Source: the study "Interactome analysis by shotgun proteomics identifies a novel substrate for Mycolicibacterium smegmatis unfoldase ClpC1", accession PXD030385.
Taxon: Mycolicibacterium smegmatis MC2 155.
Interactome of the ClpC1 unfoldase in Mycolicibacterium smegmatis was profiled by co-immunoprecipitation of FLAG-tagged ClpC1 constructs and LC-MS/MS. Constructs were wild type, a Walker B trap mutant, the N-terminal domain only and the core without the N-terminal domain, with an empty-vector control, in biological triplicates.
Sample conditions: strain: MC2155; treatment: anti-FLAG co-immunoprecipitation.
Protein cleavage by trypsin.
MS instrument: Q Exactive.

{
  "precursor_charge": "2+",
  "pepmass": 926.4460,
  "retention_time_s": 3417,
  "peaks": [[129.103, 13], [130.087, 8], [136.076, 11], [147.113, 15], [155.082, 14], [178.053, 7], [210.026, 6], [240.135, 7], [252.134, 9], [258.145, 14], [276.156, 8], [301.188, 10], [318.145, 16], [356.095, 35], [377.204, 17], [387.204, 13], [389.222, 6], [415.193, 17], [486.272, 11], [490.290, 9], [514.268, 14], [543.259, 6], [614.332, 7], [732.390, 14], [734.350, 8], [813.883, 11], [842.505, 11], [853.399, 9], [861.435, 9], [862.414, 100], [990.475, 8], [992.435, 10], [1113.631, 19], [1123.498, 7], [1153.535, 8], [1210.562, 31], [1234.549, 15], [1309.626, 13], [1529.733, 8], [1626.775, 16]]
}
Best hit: GAPPGYVGYEEGGQLTEK (secure)
Modifications: none
Elemental formula: C82H122N20O29
Precursor mass error: +4.7 ppm
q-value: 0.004
Protein match: ATP-dependent Clp protease ATP-binding subunit ClpC1 (clpC1, A0R574)
Residues: 596-613
Protein's organism: Mycolicibacterium smegmatis
Observed mass: 1850.877 Da
Peptide ends: one end was not made by the enzyme
Order taken from the database: G1-P3, G5-Y6
Peak labels: 129.103 (y1-H2O); 130.087 (y1-NH3); 136.076 (Imm-Y); 147.113 (y1); 155.082 (int. PG); 252.134 (int. PPG); 258.145 (y2-H2O); 276.156 (y2); 318.145 (int. PGY); 377.204 (y3); 490.290 (y4); 514.268 (int. PPGYV); 543.259 (b6); 732.390 (y7); 813.883 (y15(2+)); 853.399 (y16-H2O(2+)); 861.435 (y8); 862.414 (b9); 990.475 (y9); 1153.535 (y10); 1210.562 (y11); 1234.549 (b13); 1309.626 (y12); 1529.733 (y14); 1626.775 (y15)